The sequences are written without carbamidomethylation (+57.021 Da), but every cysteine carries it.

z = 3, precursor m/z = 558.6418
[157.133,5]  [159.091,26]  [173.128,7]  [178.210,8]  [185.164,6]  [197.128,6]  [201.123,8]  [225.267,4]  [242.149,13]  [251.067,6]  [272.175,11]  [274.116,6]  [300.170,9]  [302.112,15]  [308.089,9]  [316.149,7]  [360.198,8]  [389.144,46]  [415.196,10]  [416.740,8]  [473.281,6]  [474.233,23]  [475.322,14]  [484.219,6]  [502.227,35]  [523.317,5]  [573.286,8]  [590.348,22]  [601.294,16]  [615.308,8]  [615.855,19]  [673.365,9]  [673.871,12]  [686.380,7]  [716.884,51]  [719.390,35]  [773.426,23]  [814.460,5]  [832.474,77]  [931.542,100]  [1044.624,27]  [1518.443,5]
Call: GALSDWIVIEDSKIK (99%)
Elemental formula: C76H124N18O24
Explained intensity: 82%
Organism: Mycolicibacterium smegmatis
Observed mass: 1672.904 Da
Matched peaks: 931.542 -> y8 | 832.474 -> y7 | 716.884 -> y12^2 | 389.144 -> internal SDW | 502.227 -> internal LSDW | 719.390 -> y6 | 1044.624 -> y9 | 159.091 -> Imm-W | 773.426 -> y13^2 | 590.348 -> y5 | 615.855 -> y10^2 | 302.112 -> internal DW | 475.322 -> y4 | 242.149 -> b3 | 673.871 -> y11^2 iso1 | 272.175 -> internal WI-CO | 415.196 -> internal DWI | 300.170 -> internal WI | 673.365 -> y11^2 | 201.123 -> internal LS | 416.740 -> y7^2 | 360.198 -> y6^2 | 316.149 -> internal LSD | 173.128 -> internal LS-CO | 274.116 -> internal DW-CO | 814.460 -> y7-H2O

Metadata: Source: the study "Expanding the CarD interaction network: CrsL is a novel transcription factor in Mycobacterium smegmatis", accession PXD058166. The sample under study is from Mycolicibacterium smegmatis. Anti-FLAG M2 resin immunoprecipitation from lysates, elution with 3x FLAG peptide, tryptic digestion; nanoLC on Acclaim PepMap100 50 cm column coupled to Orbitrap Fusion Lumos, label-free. Sample conditions: material: cells; genotype: CarD-FLAG; treatment: anhydrotetracycline induction; dose: 1 ng/mL anhydrotetracycline; time: stationary phase (24 h); medium: Middlebrook 7H9 with 0.2% glycerol and 0.05% Tween 80; extract: anti-FLAG immunoprecipitation eluate. Proteins were cut into peptides with trypsin. The instrument was Orbitrap Fusion Lumos, and the fragmentation method was HCD.